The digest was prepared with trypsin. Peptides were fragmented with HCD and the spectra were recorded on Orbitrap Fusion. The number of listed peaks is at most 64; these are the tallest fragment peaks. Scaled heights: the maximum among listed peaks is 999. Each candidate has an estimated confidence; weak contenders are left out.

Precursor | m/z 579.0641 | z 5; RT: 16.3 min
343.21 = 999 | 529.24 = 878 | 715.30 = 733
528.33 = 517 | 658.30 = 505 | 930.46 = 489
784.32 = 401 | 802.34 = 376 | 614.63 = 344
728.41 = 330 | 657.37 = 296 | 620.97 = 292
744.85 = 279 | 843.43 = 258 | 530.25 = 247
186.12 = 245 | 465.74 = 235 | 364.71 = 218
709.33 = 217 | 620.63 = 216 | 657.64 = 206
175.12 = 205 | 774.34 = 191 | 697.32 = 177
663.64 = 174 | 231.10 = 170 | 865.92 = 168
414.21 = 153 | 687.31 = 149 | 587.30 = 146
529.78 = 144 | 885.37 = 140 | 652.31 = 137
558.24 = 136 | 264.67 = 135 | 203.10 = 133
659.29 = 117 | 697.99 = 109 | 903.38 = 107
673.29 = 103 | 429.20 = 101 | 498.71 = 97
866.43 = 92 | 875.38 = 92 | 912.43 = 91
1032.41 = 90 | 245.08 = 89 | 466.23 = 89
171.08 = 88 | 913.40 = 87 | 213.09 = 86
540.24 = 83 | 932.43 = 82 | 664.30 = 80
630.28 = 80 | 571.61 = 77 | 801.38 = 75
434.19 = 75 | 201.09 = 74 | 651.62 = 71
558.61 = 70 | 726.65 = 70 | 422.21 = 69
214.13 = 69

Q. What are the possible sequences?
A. GRAEDEGSTEEGGKADEDKSDAEGKPAR (confidence 0.99)

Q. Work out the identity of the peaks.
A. y1 175.12 | internal-GK 186.12 | internal-AE 201.09 | internal-TE-CO 203.10 | internal-TE-H2O 213.09 | b2 214.13 | internal-TE 231.10 | internal-ED 245.08 | y5²⁺ 264.67 | y3 343.21 | y7²⁺ 364.71 | b4 414.21 | y8²⁺ 422.21 | y9²⁺ 465.74 | y5 528.33 | b5 529.24 | y10²⁺ 529.78 | y16³⁺ 558.61 | y11²⁺ 587.30 | y18³⁺ 620.63 | y18³⁺+i 620.97 | y6 657.37 | y19³⁺ 663.64 | a7 687.31 | y20³⁺ 697.32 | y13²⁺ 709.33 | b7 715.30 | y7 728.41 | y14²⁺ 744.85 | a8 774.34 | b8-H2O 784.32 | b8 802.34 | y8 843.43 | y17²⁺ 865.92 | a9 875.38 | b9-H2O 885.37 | b9 903.38 | y9 930.46 | b10 1032.41

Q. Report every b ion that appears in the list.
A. b2, b4, b5, b7, b8, b9 and b10.

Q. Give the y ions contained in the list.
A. y1, y3, y5, y6, y7, y8, y9, y10, y11, y13, y14, y16, y17, y18, y19 and y20.

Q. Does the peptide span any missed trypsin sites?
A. Cleavage was missed after R2, K14 and K19, for a total of 3.

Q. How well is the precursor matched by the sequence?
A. With a calculated m/z of 579.0635, the error comes to +1.0 ppm.